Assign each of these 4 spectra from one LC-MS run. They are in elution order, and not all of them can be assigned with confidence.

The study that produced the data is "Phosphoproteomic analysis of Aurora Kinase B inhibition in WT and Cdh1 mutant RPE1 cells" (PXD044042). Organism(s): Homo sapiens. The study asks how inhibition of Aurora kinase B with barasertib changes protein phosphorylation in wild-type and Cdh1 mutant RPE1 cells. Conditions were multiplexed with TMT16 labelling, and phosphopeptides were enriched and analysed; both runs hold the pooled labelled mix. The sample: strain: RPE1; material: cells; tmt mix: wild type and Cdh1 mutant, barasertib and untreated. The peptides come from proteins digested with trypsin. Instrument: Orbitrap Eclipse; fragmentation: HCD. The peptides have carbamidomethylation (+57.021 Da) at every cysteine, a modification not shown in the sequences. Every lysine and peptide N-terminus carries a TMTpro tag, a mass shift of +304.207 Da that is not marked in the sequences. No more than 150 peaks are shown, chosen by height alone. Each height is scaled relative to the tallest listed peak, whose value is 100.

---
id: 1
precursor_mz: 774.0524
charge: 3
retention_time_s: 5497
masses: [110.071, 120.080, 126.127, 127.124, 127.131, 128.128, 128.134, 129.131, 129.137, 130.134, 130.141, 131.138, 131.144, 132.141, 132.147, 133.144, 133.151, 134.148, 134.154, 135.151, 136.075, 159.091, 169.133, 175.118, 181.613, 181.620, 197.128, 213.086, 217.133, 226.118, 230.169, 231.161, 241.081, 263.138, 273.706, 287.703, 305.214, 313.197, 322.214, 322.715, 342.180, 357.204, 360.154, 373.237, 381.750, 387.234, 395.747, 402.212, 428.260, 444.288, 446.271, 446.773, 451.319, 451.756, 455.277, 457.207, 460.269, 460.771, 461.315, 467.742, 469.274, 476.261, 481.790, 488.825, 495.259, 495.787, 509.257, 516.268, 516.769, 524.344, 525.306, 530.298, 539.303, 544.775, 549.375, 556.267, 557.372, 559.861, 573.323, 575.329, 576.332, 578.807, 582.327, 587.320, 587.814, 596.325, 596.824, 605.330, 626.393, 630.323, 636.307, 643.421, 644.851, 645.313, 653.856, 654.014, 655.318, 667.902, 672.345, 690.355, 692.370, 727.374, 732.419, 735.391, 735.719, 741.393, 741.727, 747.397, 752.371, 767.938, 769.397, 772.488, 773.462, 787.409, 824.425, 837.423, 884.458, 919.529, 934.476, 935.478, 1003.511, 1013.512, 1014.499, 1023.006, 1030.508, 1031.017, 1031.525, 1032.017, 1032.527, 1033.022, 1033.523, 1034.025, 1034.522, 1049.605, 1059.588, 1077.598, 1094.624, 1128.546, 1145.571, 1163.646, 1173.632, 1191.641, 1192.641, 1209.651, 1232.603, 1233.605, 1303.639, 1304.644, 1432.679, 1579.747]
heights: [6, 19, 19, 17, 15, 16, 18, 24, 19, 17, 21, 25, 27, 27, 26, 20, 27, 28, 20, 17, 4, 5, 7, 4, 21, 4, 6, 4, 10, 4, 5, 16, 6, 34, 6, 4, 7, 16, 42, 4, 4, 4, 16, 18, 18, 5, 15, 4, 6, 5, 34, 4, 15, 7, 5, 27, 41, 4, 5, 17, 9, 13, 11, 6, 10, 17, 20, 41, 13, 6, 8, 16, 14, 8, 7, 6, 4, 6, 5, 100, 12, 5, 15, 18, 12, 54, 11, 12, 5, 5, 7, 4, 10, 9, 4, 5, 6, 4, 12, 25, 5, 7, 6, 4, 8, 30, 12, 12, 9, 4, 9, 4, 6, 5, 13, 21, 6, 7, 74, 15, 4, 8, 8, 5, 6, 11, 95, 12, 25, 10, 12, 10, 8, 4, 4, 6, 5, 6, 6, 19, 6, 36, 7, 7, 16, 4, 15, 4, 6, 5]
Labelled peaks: 263.14 y2, 476.26 y4, 575.33 y5, 690.36 y6, 837.42 y7, 934.48 y8, 467.74 y8^2, 1031.53 y9, 516.27 y9^2, 1145.57 y10, 1232.60 y11, 1303.64 y12, 1432.68 y13, 1579.75 y14, 461.32 b1, 231.16 b1^2, 287.70 b2^2, 741.39 b3, 509.26 b5^2, 544.78 b6^2, 645.31 b8^2, 402.21 y3-NH3, 672.35 y6-H2O, 1013.51 y9-H2O, 1014.50 y9-NH3, 1128.55 y10-NH3, 557.37 b2-NH3, 643.42 b3-H3PO4, 322.21 b3-H3PO4^2, 395.75 b4-H3PO4^2, 919.53 b5-H3PO4, 460.27 b5-H3PO4^2, 495.79 b6-H3PO4^2, 1077.60 b7-H3PO4, 539.30 b7-H3PO4^2, 1191.64 b8-H3PO4, 596.33 b8-H3PO4^2, 636.31 b8-H2O^2, 644.85 b9-H3PO4^2, 824.43 b12-H3PO4^2, 313.20 int. VGR, 342.18 int. PPF, 360.15 int. PFD, 457.21 int. PPFD, 120.08 immonium F, 305.21 whole tag, 126.13 tag reporter, 127.12 tag reporter, 127.13 tag reporter, 128.13 tag reporter, 128.13 tag reporter, 129.13 tag reporter, 129.14 tag reporter, 130.13 tag reporter, 130.14 tag reporter, 131.14 tag reporter, 131.14 tag reporter, 132.14 tag reporter, 132.15 tag reporter, 133.14 tag reporter, 133.15 tag reporter, 134.15 tag reporter, 134.15 tag reporter, 135.15 tag reporter, 322.72 b3-H3PO4^2 M+1, 460.77 b5-H3PO4^2 M+1, 516.77 y9^2 M+1, 576.33 y5 M+1, 596.82 b8-H3PO4^2 M+1, 935.48 y8 M+1, 1032.53 y9 M+1, 1033.52 y9 M+2, 1034.52 y9 M+3, 1192.64 b8-H3PO4 M+1, 1233.61 y11 M+1, 1304.64 y12 M+1
Possible sequences: {"RLS(ph)FEASNPPFDVGRPF": "99%"}
Bond coverage: 14 of 16

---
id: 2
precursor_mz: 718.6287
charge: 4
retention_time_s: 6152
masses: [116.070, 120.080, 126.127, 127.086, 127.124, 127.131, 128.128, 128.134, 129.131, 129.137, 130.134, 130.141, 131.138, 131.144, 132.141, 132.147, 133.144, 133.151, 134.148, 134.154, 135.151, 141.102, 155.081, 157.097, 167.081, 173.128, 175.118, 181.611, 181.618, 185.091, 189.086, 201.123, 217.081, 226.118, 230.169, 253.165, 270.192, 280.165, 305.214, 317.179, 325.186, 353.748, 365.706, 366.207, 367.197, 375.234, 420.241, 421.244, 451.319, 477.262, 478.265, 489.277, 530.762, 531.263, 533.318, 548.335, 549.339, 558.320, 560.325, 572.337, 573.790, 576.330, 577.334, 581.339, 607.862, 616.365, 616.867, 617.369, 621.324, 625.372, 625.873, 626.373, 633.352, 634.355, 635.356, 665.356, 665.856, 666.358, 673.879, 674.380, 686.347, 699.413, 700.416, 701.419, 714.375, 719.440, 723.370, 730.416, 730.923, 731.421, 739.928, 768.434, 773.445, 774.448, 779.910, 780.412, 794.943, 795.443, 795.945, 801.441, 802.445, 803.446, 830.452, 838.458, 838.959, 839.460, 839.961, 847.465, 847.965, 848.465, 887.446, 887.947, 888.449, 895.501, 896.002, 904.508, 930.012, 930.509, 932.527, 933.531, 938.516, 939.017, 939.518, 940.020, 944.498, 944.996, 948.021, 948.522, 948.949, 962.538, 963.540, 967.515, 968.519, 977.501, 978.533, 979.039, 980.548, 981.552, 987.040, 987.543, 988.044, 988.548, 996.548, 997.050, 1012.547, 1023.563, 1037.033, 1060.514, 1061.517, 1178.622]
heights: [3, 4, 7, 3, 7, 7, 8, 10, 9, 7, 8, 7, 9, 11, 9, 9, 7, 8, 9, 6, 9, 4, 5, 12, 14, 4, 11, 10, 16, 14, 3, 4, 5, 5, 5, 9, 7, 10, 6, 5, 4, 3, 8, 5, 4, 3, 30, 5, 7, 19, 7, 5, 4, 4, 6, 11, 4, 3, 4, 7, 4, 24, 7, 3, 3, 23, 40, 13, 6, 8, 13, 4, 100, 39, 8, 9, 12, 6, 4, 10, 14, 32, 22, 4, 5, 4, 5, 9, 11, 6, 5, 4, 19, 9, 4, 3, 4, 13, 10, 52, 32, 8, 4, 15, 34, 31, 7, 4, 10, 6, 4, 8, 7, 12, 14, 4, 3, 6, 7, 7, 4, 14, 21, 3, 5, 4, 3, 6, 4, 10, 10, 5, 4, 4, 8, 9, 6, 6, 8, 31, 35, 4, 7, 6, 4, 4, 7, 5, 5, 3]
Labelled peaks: 175.12 y1, 375.23 y3, 489.28 y4, 699.41 y6, 1060.51 y9, 530.76 y9^2, 665.36 y11^2, 887.45 y15^2, 420.24 b1, 477.26 b2, 576.33 b3, 633.35 b4, 801.44 b6, 768.43 y7-H3PO4, 962.54 y9-H3PO4, 616.37 y11-H3PO4^2, 673.88 y12-H3PO4^2, 794.94 y14-H3PO4^2, 838.46 y15-H3PO4^2, 938.52 y17-H3PO4^2, 987.04 y18-H3PO4^2, 558.32 b3-H2O, 967.52 b8-H2O, 548.34 a3, 773.45 a6, 714.38 precursor-NH3^4, 127.09 int. GP-CO, 155.08 int. GP, 157.10 int. GV, 167.08 int. PS-H2O, 173.13 int. SL-CO, 185.09 int. PS, 189.09 int. SE-CO, 201.12 int. SL, 217.08 int. SE, 226.12 int. GPA, 270.19 int. LR, 325.19 int. PIN, 305.21 whole tag, 126.13 tag reporter, 127.12 tag reporter, 127.13 tag reporter, 128.13 tag reporter, 128.13 tag reporter, 129.13 tag reporter, 129.14 tag reporter, 130.13 tag reporter, 130.14 tag reporter, 131.14 tag reporter, 131.14 tag reporter, 132.14 tag reporter, 132.15 tag reporter, 133.14 tag reporter, 133.15 tag reporter, 134.15 tag reporter, 134.15 tag reporter, 135.15 tag reporter, 421.24 b1 M+1, 478.27 b2 M+1, 531.26 y9^2 M+1, 549.34 a3 M+1, 577.33 b3 M+1, 634.36 b4 M+1, 635.36 b4 M+2, 665.86 y11^2 M+1, 666.36 y11^2 M+2, 700.42 y6 M+1, 701.42 y6 M+2, 774.45 a6 M+1, 802.45 b6 M+1, 803.45 b6 M+2, 887.95 y15^2 M+1, 888.45 y15^2 M+2, 963.54 y9-H3PO4 M+1, 968.52 b8-H2O M+1, 1061.52 y9 M+1
Possible sequences: {"N(deam)GVGPAPSLSELDLRPPS(ph)PINLSR": "90%"}
Bond coverage: 12 of 23

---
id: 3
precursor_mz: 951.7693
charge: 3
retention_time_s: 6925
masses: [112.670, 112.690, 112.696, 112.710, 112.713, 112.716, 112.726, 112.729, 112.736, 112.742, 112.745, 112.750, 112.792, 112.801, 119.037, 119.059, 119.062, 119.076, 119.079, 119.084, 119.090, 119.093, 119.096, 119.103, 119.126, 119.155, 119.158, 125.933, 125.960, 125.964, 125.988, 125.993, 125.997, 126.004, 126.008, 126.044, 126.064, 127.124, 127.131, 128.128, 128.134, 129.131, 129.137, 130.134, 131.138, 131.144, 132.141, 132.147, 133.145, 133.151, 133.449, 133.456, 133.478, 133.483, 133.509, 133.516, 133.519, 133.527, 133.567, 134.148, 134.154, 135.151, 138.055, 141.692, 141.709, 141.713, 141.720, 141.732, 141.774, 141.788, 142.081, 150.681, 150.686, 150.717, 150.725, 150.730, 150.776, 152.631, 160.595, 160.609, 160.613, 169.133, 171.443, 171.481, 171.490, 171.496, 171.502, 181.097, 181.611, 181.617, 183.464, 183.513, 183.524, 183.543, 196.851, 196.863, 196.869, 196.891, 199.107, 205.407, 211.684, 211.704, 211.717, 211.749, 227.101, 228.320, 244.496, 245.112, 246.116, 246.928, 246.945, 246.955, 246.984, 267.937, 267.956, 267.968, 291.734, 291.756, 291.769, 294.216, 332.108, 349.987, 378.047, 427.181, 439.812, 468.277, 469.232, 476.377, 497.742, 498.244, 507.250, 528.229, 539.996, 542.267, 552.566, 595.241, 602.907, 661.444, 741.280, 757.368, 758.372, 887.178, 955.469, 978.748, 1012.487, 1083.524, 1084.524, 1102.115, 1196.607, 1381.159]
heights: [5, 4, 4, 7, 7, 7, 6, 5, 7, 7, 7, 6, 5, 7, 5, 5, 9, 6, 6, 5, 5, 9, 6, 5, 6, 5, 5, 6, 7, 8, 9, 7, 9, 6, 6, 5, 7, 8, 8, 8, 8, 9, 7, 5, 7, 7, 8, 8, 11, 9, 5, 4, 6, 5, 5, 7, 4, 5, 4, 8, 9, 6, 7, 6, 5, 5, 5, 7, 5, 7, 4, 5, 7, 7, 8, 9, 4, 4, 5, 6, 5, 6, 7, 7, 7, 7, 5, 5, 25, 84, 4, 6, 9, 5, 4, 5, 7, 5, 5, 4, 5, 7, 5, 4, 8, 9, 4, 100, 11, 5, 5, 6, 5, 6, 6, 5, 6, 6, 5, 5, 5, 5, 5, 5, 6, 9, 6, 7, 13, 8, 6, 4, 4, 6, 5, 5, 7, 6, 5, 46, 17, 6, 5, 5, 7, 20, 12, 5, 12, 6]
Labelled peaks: 245.11 y2, 468.28 b1, 757.37 b4, 955.47 b6, 1012.49 b7, 1083.52 b8, 1196.61 b9, 227.10 y2-H2O, 332.11 int. DDT, 127.12 tag reporter, 127.13 tag reporter, 128.13 tag reporter, 128.13 tag reporter, 129.13 tag reporter, 129.14 tag reporter, 130.13 tag reporter, 131.14 tag reporter, 131.14 tag reporter, 132.14 tag reporter, 132.15 tag reporter, 133.15 tag reporter, 133.15 tag reporter, 134.15 tag reporter, 134.15 tag reporter, 135.15 tag reporter, 246.12 y2 M+1, 758.37 b4 M+1, 1084.52 b8 M+1
Possible sequences: {"YSSDPTGALTEDS(ph)IDDTFLPVPE": "45%", "YSSDPTGALTEDSIDDT(ph)FLPVPE": "25%", "YSSDPTGALT(ph)EDSIDDTFLPVPE": "15%"}

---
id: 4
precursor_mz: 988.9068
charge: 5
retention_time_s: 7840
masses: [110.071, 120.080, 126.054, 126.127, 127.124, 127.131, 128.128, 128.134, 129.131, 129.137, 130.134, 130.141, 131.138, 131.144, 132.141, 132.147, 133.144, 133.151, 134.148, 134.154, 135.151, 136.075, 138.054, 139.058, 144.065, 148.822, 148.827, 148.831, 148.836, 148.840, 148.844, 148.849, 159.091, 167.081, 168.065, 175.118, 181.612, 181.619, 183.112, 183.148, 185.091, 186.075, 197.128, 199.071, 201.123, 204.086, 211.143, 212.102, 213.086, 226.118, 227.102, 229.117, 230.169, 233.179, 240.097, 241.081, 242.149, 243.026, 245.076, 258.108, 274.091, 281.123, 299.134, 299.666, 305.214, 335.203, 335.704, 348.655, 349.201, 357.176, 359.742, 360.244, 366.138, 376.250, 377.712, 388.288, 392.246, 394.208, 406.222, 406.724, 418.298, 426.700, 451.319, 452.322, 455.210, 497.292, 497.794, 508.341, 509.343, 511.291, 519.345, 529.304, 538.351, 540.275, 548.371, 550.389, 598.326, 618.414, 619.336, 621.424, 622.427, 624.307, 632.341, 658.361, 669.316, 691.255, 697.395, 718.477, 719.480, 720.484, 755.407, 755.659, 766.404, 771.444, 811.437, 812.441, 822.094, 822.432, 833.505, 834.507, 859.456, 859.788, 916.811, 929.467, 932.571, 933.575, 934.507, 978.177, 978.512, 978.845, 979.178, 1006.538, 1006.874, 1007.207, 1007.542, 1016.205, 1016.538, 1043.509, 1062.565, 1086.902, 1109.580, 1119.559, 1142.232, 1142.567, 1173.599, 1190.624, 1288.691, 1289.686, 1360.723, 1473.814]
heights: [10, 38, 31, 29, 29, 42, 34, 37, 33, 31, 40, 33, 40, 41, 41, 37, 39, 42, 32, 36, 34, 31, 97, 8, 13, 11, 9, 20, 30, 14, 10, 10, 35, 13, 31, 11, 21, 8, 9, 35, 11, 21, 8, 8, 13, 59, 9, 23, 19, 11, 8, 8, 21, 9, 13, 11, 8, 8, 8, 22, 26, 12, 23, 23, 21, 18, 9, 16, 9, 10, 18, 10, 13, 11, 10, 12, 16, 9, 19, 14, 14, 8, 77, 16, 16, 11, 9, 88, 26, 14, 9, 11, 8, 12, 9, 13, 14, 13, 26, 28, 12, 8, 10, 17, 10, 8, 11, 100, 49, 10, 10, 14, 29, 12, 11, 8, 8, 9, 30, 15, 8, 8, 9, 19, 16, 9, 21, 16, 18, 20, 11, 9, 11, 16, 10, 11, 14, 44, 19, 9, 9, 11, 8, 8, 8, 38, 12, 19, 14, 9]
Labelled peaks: 451.32 y1, 508.34 y2, 621.42 y3, 718.48 y4, 359.74 y4^2, 833.51 y5, 932.57 y6, 392.25 b1, 529.30 b2, 348.66 b3^2, 426.70 b5^2, 455.21 b6^2, 1119.56 b8, 624.31 b9^2, 511.29 b2-H2O, 598.33 b3-H3PO4, 299.67 b3-H3PO4^2, 697.40 b4-H3PO4, 349.20 b4-H3PO4^2, 377.71 b5-H3PO4^2, 811.44 b6-H3PO4, 406.22 b6-H3PO4^2, 632.34 b10-H3PO4^2, 212.10 int. GGP, 281.12 int. PNS-H2O, 299.13 int. PNS, 357.18 int. QEV, 540.28 int. PNSLQ, 669.32 int. PNSLQE, 110.07 immonium H, 120.08 immonium F, 305.21 whole tag, 126.13 tag reporter, 127.12 tag reporter, 127.13 tag reporter, 128.13 tag reporter, 128.13 tag reporter, 129.13 tag reporter, 129.14 tag reporter, 130.13 tag reporter, 130.14 tag reporter, 131.14 tag reporter, 131.14 tag reporter, 132.14 tag reporter, 132.15 tag reporter, 133.14 tag reporter, 133.15 tag reporter, 134.15 tag reporter, 134.15 tag reporter, 135.15 tag reporter, 360.24 y4^2 M+1, 406.72 b6-H3PO4^2 M+1, 452.32 y1 M+1, 509.34 y2 M+1, 622.43 y3 M+1, 719.48 y4 M+1, 720.48 y4 M+2, 812.44 b6-H3PO4 M+1, 834.51 y5 M+1, 933.58 y6 M+1
Possible sequences: {"SHS(ph)VGGPLQNIDFTQRPFHGIS(ph)TVSLPNSLQEVVDPLGK at M+1": "20%", "SHS(ph)VGGPLQNIDFTQRPFHGISTVS(ph)LPNSLQEVVDPLGK at M+1": "20%", "SHS(ph)VGGPLQNIDFTQRPFHGISTVSLPNS(ph)LQEVVDPLGK at M+1": "15%", "SHS(ph)VGGPLQNIDFT(ph)QRPFHGISTVSLPNSLQEVVDPLGK at M+1": "15%"}